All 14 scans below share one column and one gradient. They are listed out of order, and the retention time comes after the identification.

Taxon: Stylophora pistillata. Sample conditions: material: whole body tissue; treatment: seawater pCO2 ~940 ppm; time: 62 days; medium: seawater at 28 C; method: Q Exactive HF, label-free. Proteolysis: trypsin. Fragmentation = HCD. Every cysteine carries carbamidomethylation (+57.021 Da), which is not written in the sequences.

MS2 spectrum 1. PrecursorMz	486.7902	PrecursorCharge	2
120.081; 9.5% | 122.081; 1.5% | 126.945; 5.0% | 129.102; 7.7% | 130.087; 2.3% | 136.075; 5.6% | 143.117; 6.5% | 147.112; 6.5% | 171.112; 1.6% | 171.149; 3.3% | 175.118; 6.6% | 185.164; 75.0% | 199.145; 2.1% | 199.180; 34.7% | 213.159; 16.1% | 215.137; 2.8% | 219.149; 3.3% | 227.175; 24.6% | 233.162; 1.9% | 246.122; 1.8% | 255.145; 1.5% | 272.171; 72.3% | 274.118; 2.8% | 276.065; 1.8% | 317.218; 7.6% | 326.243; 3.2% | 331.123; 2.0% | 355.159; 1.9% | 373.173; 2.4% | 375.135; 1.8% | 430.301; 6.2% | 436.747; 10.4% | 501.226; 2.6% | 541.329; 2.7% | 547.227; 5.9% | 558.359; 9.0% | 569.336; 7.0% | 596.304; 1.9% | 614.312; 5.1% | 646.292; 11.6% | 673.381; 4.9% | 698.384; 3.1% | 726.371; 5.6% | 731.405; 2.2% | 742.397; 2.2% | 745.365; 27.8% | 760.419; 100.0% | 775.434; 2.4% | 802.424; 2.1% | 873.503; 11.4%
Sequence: VISDQLGLK 99%
Assignments: 129.10 is y(1)-18; 130.09 is y(1)-17; 143.12 is int LG-28; 147.11 is y(1); 171.11 is int LG; 185.16 is a(2); 213.16 is b(2); 317.22 is y(3); 331.12 is int SDQ; 430.30 is y(4); 541.33 is y(5)-17; 558.36 is y(5); 673.38 is y(6); 760.42 is y(7); 873.50 is y(8)
Further peaks fit a co-eluting peptide: LLVVCDPR (2+), giving 175.12 is y(1); 227.18 is b(2); 272.17 is y(2); 326.24 is b(3); 547.23 is y(4); 646.29 is y(5); 745.37 is y(6)
Retention time: 28.8 min

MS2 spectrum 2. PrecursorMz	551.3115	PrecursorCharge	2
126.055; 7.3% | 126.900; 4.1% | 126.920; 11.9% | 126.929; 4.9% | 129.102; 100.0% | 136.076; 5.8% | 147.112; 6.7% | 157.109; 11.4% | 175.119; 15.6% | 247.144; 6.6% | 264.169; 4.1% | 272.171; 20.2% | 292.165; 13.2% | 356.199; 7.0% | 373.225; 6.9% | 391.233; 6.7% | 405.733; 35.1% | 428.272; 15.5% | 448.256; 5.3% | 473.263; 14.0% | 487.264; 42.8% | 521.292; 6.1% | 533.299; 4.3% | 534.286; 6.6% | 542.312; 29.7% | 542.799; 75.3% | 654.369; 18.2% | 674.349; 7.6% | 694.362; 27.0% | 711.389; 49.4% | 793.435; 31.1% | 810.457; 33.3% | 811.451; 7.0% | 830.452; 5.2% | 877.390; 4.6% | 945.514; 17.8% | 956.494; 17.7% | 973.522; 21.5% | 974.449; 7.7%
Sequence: KYVGPERPR 99%
Assignments: 136.08 is Y immonium; 157.11 is y(1)-18; 175.12 is y(1); 264.17 is a(2); 272.17 is y(2); 292.17 is b(2); 356.20 is y(6)^2; 373.23 is b(3)-18; 391.23 is b(3); 405.73 is y(7)^2; 428.27 is y(3); 448.26 is b(4); 487.26 is y(8)^2; 542.31 is parent-18^2; 542.80 is parent-17^2; 654.37 is y(5); 674.35 is b(6); 694.36 is y(6)-17; 711.39 is y(6); 793.44 is y(7)-17; 810.46 is y(7); 830.45 is b(7); 956.49 is y(8)-17; 973.52 is y(8)
Retention time: 2.3 min

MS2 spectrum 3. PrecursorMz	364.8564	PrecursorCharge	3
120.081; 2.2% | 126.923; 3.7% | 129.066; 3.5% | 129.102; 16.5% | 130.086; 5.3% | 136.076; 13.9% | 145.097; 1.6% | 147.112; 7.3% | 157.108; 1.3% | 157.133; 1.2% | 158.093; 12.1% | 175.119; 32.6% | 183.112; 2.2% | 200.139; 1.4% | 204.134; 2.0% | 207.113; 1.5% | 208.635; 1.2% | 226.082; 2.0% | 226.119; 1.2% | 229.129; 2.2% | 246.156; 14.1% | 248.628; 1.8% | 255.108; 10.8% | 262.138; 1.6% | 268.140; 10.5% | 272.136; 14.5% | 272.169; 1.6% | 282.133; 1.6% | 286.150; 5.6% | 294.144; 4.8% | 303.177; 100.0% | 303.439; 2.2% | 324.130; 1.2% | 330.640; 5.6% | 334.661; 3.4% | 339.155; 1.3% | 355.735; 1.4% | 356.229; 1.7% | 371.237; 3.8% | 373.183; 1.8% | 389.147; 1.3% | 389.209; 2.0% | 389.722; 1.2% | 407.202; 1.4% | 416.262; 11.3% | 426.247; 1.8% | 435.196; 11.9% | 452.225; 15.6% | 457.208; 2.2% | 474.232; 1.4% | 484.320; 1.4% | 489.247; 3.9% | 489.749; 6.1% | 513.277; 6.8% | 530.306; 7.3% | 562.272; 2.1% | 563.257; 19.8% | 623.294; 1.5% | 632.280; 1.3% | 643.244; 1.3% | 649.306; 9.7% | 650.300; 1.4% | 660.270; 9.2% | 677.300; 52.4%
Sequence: DRYQNIGAR 99%
Assignments: 129.07 is int GA; 136.08 is Y immonium; 157.11 is y(1)-18; 158.09 is y(1)-17; 175.12 is y(1); 208.64 is y(4)^2; 229.13 is y(2)-17; 246.16 is y(2); 255.11 is b(2)-17; 272.14 is b(2); 282.13 is b(4)^2; 286.15 is y(3)-17; 303.18 is y(3); 330.64 is b(5)-17^2; 339.16 is b(5)^2; 407.20 is a(3); 416.26 is y(4); 435.20 is b(3); 513.28 is y(5)-17; 530.31 is y(5); 562.27 is int RYQN; 563.26 is b(4); 649.31 is a(5); 660.27 is b(5)-17; 677.30 is b(5)
Retention time: 5.9 min

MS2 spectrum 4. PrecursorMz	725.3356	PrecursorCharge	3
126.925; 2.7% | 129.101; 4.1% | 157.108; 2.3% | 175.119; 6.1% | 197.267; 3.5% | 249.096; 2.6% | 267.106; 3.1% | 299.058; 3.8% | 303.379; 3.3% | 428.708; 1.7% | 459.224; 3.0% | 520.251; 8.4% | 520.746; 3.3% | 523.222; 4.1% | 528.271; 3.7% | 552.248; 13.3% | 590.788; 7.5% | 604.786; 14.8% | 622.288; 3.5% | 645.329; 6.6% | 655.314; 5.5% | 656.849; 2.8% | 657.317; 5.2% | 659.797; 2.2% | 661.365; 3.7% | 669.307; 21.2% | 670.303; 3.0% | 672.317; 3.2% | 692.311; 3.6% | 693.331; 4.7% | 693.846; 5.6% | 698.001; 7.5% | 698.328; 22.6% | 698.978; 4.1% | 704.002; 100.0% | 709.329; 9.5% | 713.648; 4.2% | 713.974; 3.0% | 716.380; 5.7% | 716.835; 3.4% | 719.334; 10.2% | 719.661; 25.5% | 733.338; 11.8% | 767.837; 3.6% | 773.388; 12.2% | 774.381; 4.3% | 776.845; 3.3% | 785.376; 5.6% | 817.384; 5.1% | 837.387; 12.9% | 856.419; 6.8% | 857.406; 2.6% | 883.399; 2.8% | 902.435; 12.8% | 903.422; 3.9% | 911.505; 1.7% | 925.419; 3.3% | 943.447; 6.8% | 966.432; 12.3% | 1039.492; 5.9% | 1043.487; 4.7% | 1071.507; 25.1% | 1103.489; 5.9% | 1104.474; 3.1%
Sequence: RELEEQASQHEQSVNSM(+15.99)R 99%
Assignments: 157.11 is y(1)-18; 175.12 is y(1); 249.10 is int HE-18; 267.11 is int HE; 428.71 is b(7)^2; 520.25 is y(9)-64^2; 523.22 is y(4); 528.27 is b(4); 552.25 is y(9)^2; 604.79 is b(10)^2; 622.29 is y(5); 645.33 is y(6)-64; 657.32 is b(5); 659.80 is y(11)^2; 669.31 is b(11)^2; 692.31 is y(6)-17; 704.00 is parent-64^3; 709.33 is y(6); 719.33 is parent-18^3; 719.66 is parent-17^3; 733.34 is b(12)^2; 767.84 is b(13)-18^2; 773.39 is y(7)-64; 776.85 is b(13)^2; 785.38 is b(6); 817.38 is b(14)-18^2; 837.39 is y(7); 856.42 is b(7); 883.40 is b(15)^2; 902.44 is y(8)-64; 943.45 is b(8); 966.43 is y(8); 1039.49 is y(9)-64; 1071.51 is b(9); 1103.49 is y(9)
Retention time: 5.6 min

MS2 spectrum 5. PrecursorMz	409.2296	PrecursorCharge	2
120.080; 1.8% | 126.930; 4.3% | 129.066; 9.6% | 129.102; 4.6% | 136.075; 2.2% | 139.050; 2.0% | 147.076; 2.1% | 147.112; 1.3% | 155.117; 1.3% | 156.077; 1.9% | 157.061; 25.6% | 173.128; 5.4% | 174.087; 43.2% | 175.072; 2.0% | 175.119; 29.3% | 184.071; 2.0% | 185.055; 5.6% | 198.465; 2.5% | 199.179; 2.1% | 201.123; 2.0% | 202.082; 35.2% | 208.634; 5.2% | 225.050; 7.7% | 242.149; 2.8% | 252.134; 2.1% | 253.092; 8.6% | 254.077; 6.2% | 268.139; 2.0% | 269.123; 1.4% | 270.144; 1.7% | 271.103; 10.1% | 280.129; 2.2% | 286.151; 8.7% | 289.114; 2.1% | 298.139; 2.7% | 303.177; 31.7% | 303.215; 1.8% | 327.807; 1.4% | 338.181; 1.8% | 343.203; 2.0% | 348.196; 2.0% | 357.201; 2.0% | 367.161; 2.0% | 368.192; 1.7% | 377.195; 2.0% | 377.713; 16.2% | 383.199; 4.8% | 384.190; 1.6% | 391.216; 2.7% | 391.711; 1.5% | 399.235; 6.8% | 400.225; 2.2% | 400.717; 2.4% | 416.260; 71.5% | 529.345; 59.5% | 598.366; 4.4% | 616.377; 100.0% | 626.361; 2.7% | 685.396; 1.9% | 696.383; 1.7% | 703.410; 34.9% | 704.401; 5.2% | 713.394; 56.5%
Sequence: NSSLLQR 99%
Assignments: 147.08 is int SS-28; 157.06 is int SS-18; 173.13 is int SL-28; 174.09 is a(2); 175.07 is int SS; 175.12 is y(1); 184.07 is b(2)-18; 185.06 is b(2)-17; 201.12 is int SL; 202.08 is b(2); 242.15 is int LQ; 271.10 is b(3)-18; 286.15 is y(2)-17; 289.11 is b(3); 303.18 is y(2); 343.20 is y(6)-18^2; 384.19 is b(4)-18; 399.24 is y(3)-17; 400.23 is parent-18^2; 400.72 is parent-17^2; 416.26 is y(3); 529.35 is y(4); 598.37 is y(5)-18; 616.38 is y(5); 685.40 is y(6)-18; 703.41 is y(6)
Retention time: 11.1 min

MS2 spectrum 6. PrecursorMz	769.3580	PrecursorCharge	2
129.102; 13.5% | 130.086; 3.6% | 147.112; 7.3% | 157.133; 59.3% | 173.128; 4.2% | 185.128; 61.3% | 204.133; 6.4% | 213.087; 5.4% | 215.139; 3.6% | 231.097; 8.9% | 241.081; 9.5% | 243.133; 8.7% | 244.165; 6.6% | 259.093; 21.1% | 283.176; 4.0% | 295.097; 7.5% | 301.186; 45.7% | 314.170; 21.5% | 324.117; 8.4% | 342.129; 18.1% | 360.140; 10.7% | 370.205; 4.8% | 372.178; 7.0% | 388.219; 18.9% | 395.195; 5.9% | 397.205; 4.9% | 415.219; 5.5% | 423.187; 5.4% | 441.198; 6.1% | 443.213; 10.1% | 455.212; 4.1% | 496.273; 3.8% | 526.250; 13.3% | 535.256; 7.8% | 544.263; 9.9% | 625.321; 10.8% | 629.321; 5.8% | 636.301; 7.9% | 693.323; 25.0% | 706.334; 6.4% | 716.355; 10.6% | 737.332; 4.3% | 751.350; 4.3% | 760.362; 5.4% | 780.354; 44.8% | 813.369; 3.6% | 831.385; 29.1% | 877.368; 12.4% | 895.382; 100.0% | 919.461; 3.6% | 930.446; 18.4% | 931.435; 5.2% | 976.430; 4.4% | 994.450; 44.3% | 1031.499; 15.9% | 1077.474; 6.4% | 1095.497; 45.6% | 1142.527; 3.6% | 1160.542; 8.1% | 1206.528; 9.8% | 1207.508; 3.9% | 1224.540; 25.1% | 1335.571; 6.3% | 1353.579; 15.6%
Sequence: ALEETVDSGTM(+15.99)SPGK 99%
Assignments: 129.10 is y(1)-18; 130.09 is y(1)-17; 147.11 is y(1); 157.13 is a(2); 185.13 is b(2); 204.13 is y(2); 213.09 is int ET-18; 215.14 is int LE-28; 231.10 is int ET; 241.08 is int EE-18; 243.13 is int LE; 259.09 is int EE; 283.18 is y(3)-18; 301.19 is y(3); 314.17 is b(3); 342.13 is int EET-18; 360.14 is int EET; 370.21 is y(4)-18; 372.18 is int LEE; 388.22 is y(4); 415.22 is a(4); 443.21 is b(4); 526.25 is b(5)-18; 535.26 is y(5); 544.26 is b(5); 625.32 is b(6)-18; 629.32 is y(7)-64; 636.30 is y(6); 693.32 is y(7); 716.36 is y(8)-64; 780.35 is y(8); 831.39 is y(9)-64; 877.37 is y(9)-18; 895.38 is y(9); 930.45 is y(10)-64; 994.45 is y(10); 1031.50 is y(11)-64; 1095.50 is y(11); 1160.54 is y(12)-64; 1206.53 is y(12)-18; 1207.51 is y(12)-17; 1224.54 is y(12); 1335.57 is y(13)-18; 1353.58 is y(13)
Retention time: 17.0 min

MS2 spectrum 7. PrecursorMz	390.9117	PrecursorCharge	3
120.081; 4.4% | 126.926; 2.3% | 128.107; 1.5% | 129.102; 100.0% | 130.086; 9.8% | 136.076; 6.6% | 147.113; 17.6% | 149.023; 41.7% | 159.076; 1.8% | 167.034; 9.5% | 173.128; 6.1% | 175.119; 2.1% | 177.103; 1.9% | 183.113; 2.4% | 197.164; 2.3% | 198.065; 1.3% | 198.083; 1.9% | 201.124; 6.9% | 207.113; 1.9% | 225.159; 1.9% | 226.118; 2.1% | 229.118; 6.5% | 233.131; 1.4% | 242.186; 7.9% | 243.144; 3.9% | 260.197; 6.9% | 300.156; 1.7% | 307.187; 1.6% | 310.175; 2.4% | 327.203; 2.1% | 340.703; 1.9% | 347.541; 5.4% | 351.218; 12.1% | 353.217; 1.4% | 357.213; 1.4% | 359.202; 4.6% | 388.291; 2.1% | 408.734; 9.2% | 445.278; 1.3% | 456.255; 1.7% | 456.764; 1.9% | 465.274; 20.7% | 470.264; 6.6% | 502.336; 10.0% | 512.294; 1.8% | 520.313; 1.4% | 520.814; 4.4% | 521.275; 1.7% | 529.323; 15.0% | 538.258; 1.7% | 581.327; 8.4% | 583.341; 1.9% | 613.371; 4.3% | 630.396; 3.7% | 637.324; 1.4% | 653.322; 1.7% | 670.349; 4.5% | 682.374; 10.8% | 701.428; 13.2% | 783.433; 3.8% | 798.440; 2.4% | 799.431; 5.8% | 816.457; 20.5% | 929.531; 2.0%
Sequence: LKLDAQNKLK 99%
Assignments: 129.10 is y(1)-18; 130.09 is y(1)-17; 147.11 is y(1); 225.16 is b(2)-17; 242.19 is b(2); 260.20 is y(2); 300.16 is int LDA; 307.19 is y(5)-17^2; 351.22 is y(6)^2; 353.22 is y(9)^3; 357.21 is int KLD; 388.29 is y(3); 408.73 is y(7)^2; 456.76 is y(8)-17^2; 465.27 is y(8)^2; 502.34 is y(4); 520.31 is y(9)-18^2; 520.81 is y(9)-17^2; 529.32 is y(9)^2; 613.37 is y(5)-17; 630.40 is y(5); 701.43 is y(6); 783.43 is b(7); 798.44 is y(7)-18; 799.43 is y(7)-17; 816.46 is y(7); 929.53 is y(8)
Retention time: 10.3 min

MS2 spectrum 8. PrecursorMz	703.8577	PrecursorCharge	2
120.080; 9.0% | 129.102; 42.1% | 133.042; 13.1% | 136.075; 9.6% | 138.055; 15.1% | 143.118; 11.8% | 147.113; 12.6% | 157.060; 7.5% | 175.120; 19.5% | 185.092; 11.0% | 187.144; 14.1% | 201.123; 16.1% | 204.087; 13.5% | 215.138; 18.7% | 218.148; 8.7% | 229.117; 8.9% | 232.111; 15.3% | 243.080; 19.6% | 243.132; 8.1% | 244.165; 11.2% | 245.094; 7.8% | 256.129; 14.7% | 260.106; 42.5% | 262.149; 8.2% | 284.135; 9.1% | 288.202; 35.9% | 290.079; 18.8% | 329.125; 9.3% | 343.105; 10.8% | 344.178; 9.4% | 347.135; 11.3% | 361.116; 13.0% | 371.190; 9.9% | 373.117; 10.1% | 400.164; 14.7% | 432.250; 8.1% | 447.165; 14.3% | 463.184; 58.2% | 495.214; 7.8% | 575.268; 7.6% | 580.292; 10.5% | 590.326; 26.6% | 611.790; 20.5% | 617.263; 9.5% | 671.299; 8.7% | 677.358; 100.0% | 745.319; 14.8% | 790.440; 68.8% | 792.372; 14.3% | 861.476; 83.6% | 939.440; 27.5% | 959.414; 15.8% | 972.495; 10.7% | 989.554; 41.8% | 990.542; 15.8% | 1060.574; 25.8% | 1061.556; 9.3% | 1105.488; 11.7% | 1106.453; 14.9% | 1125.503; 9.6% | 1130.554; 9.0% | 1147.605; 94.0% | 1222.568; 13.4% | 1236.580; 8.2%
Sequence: VCSAQAISGTGSLR 99%
Assignments: 133.04 is C(cam) immonium; 175.12 is y(1); 201.12 is int IS; 232.11 is a(2); 260.11 is b(2); 288.20 is y(2); 329.13 is b(3)-18; 347.14 is b(3); 400.16 is b(4)-18; 447.17 is int CSAQ; 590.33 is y(6); 677.36 is y(7); 790.44 is y(8); 861.48 is y(9); 1060.57 is y(11); 1147.61 is y(12)
Retention time: 20.0 min

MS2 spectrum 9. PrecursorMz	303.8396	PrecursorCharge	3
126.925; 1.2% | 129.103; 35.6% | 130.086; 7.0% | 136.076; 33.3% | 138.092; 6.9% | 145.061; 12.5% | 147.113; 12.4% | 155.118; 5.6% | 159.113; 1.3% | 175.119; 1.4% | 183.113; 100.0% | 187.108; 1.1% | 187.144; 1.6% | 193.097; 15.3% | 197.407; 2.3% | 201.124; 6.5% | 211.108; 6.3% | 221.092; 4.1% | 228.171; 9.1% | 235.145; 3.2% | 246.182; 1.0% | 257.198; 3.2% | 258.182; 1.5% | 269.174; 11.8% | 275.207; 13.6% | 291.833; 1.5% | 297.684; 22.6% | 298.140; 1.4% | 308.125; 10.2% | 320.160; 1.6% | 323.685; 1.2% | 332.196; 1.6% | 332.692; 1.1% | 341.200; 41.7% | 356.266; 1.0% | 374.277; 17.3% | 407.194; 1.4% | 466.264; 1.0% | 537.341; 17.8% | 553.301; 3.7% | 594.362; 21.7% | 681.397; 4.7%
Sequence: EVSGYVKK 99%
Assignments: 129.10 is y(1)-18; 130.09 is y(1)-17; 136.08 is Y immonium; 145.06 is int SG; 147.11 is y(1); 159.11 is int VS-28; 187.11 is int VS; 193.10 is int GY-28; 201.12 is a(2); 211.11 is b(2)-18; 221.09 is int GY; 228.17 is int VK; 257.20 is y(2)-18; 258.18 is y(2)-17; 269.17 is y(4)^2; 275.21 is y(2); 297.68 is y(5)^2; 298.14 is b(3)-18; 308.13 is int SGY; 320.16 is int GYV; 332.20 is y(6)-18^2; 341.20 is y(6)^2; 356.27 is y(3)-18; 374.28 is y(3); 407.19 is int VSGY; 537.34 is y(4); 594.36 is y(5); 681.40 is y(6)
Retention time: 3.0 min

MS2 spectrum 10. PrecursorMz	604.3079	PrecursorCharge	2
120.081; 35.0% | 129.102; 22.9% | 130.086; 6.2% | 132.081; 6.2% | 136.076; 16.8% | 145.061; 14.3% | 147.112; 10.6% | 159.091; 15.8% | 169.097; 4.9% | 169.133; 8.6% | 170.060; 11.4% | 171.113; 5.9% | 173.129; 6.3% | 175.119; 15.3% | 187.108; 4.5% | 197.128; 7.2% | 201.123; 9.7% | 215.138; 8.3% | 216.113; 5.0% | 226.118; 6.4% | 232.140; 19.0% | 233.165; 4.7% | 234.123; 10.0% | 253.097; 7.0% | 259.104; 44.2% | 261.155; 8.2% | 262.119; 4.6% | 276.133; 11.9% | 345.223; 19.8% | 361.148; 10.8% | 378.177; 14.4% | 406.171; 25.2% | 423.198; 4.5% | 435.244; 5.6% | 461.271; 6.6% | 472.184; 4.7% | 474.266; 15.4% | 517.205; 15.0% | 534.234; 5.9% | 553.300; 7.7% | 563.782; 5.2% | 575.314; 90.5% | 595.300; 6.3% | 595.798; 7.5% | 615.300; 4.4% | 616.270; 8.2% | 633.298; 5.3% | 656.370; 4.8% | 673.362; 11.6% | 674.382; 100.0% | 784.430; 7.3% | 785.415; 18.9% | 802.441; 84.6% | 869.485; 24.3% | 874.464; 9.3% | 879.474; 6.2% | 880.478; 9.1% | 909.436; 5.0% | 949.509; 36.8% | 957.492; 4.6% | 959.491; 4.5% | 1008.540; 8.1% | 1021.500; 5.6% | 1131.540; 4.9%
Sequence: SGNFQVTELGR 99%
Assignments: 120.08 is F immonium; 145.06 is b(2); 171.11 is int LG; 173.13 is int VT-28; 175.12 is y(1); 201.12 is int VT; 232.14 is y(2); 234.12 is int NF-28; 259.10 is b(3); 262.12 is int NF; 276.13 is int FQ; 345.22 is y(3); 378.18 is a(4); 406.17 is b(4); 474.27 is y(4); 517.21 is b(5)-17; 534.23 is b(5); 575.31 is y(5); 595.30 is parent-18^2; 595.80 is parent-17^2; 616.27 is b(6)-17; 633.30 is b(6); 656.37 is y(6)-18; 674.38 is y(6); 784.43 is y(7)-18; 785.42 is y(7)-17; 802.44 is y(7); 949.51 is y(8)
Retention time: 28.3 min

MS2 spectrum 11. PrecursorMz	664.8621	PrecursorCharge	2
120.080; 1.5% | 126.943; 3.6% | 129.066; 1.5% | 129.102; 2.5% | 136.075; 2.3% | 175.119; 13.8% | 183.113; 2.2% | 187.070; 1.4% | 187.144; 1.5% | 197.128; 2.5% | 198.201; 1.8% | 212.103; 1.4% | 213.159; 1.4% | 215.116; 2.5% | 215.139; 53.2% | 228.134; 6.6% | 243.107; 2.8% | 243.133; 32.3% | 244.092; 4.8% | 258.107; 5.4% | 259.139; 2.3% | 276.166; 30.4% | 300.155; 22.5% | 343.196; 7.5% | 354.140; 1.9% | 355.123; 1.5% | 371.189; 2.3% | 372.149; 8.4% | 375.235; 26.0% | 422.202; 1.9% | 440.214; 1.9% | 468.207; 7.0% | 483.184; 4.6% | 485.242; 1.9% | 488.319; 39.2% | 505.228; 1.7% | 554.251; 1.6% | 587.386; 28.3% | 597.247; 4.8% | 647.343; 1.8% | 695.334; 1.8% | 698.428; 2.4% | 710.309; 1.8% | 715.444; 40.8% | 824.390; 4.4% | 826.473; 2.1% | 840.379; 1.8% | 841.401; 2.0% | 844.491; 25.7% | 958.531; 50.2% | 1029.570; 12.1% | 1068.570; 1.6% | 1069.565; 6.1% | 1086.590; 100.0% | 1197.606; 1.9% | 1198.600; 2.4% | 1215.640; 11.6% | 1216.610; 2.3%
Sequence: LEGANEQVLVTR 99%
Assignments: 129.07 is int GA; 175.12 is y(1); 187.07 is int EG; 213.16 is int VL; 215.14 is a(2); 228.13 is int QV; 243.11 is int GAN; 243.13 is b(2); 244.09 is int NE; 258.11 is int EQ; 259.14 is y(2)-17; 276.17 is y(2); 300.16 is b(3); 343.20 is a(4); 354.14 is int NEQ-18; 371.19 is b(4); 372.15 is int NEQ; 375.24 is y(3); 468.21 is b(5)-17; 488.32 is y(4); 587.39 is y(5); 597.25 is b(6)-17; 715.44 is y(6); 826.47 is y(7)-18; 841.40 is b(8); 844.49 is y(7); 958.53 is y(8); 1029.57 is y(9); 1068.57 is y(10)-18; 1069.57 is y(10)-17; 1086.59 is y(10); 1198.60 is y(11)-17; 1215.64 is y(11)
Retention time: 25.9 min

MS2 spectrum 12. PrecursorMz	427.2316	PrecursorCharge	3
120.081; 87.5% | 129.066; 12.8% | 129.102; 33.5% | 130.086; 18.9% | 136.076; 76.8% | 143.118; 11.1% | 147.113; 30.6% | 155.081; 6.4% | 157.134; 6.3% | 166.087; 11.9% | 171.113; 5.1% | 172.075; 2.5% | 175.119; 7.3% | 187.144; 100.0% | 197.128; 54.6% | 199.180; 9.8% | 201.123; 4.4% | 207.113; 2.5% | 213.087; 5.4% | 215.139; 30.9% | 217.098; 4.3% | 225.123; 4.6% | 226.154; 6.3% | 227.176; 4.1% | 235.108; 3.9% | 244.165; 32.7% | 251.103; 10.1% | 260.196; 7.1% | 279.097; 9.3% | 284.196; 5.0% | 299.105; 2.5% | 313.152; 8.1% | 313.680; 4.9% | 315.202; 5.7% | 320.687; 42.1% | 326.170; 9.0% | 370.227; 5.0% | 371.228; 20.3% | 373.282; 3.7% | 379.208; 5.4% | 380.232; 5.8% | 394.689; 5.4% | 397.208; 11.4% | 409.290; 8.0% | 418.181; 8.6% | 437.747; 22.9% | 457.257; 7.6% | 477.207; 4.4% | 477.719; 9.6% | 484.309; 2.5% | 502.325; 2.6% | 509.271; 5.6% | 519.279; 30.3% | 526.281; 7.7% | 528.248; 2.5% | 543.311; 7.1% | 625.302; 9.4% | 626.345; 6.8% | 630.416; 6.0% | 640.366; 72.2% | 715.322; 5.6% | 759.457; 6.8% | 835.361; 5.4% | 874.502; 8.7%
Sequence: EIYDEKELLK 99%
Assignments: 129.10 is y(1)-18; 130.09 is y(1)-17; 136.08 is Y immonium; 147.11 is y(1); 187.14 is y(3)^2; 215.14 is a(2); 225.12 is b(2)-18; 260.20 is y(2); 371.23 is y(6)-18^2; 373.28 is y(3); 380.23 is y(6)^2; 437.75 is y(7)^2; 484.31 is y(4)-18; 502.33 is y(4); 519.28 is y(8)^2; 630.42 is y(5); 759.46 is y(6); 874.50 is y(7)
Retention time: 27.1 min

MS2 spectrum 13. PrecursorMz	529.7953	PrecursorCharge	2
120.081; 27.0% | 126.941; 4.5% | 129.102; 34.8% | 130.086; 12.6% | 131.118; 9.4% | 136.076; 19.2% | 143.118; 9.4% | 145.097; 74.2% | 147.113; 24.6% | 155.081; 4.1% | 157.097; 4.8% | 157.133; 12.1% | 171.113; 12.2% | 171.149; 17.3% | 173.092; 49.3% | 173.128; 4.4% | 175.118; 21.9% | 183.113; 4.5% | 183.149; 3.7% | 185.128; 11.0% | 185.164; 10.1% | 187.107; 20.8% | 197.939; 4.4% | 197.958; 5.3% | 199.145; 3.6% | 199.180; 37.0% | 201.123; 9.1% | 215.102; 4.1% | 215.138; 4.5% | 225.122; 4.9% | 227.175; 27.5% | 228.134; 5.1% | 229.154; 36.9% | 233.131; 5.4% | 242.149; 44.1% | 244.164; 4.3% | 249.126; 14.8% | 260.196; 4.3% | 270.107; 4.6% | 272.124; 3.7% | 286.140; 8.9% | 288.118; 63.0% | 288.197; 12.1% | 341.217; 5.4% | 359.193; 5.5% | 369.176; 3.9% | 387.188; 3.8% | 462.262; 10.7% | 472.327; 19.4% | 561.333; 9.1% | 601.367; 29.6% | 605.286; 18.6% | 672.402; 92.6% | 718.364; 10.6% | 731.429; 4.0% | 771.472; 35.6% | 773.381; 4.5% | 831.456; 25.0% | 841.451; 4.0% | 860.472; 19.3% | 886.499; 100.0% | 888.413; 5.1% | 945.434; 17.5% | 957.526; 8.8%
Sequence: TADVAEALLR 99%
Assignments: 143.12 is int VA-28; 145.10 is a(2); 155.08 is b(2)-18; 157.13 is int AL-28; 171.11 is int VA; 173.09 is b(2); 175.12 is y(1); 185.13 is int AL; 187.11 is int DV-28; 199.18 is int LL-28; 215.10 is int DV; 227.18 is int LL; 270.11 is b(3)-18; 272.12 is int AEA; 286.14 is int ADV; 288.12 is b(3); 359.19 is a(4); 369.18 is b(4)-18; 387.19 is b(4); 472.33 is y(4); 601.37 is y(5); 672.40 is y(6); 771.47 is y(7); 886.50 is y(8); 957.53 is y(9)
Retention time: 37.7 min

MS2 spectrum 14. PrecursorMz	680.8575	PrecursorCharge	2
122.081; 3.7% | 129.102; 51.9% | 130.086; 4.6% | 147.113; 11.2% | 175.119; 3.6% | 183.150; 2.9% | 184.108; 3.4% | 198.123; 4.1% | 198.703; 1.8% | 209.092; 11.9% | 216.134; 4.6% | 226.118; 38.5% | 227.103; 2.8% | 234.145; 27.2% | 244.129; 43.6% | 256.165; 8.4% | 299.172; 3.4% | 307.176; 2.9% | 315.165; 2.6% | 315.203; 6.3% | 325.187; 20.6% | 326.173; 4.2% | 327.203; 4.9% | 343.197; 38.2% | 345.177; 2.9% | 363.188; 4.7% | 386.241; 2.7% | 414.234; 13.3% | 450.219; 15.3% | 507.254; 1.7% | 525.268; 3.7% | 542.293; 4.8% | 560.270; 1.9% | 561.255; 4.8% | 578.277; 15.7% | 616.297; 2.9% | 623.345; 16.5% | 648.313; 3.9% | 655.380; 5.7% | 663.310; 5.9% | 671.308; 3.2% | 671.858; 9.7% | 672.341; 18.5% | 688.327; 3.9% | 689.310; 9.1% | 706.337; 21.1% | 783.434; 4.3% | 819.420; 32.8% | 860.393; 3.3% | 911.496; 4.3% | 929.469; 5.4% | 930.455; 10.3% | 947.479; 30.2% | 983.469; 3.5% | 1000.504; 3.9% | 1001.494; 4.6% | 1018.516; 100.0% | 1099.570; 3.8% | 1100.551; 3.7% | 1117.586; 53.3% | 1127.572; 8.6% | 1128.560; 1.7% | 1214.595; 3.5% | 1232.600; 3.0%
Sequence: DKVAQLQQSESK 99%
Assignments: 129.10 is y(1)-18; 130.09 is y(1)-17; 147.11 is y(1); 216.13 is a(2); 226.12 is b(2)-18; 227.10 is b(2)-17; 234.15 is y(2); 244.13 is b(2); 299.17 is int VAQ; 315.20 is a(3); 325.19 is b(3)-18; 326.17 is b(3)-17; 343.20 is b(3); 345.18 is y(3)-18; 363.19 is y(3); 386.24 is a(4); 414.23 is b(4); 450.22 is y(4); 525.27 is b(5)-17; 542.29 is b(5); 560.27 is y(5)-18; 561.26 is y(5)-17; 578.28 is y(5); 623.35 is y(11)^2; 655.38 is b(6); 672.34 is parent-17^2; 688.33 is y(6)-18; 689.31 is y(6)-17; 706.34 is y(6); 783.43 is b(7); 819.42 is y(7); 911.50 is b(8); 929.47 is y(8)-18; 930.46 is y(8)-17; 947.48 is y(8); 1000.50 is y(9)-18; 1001.49 is y(9)-17; 1018.52 is y(9); 1099.57 is y(10)-18; 1100.55 is y(10)-17; 1117.59 is y(10); 1127.57 is b(10); 1214.60 is b(11)
Retention time: 6.2 min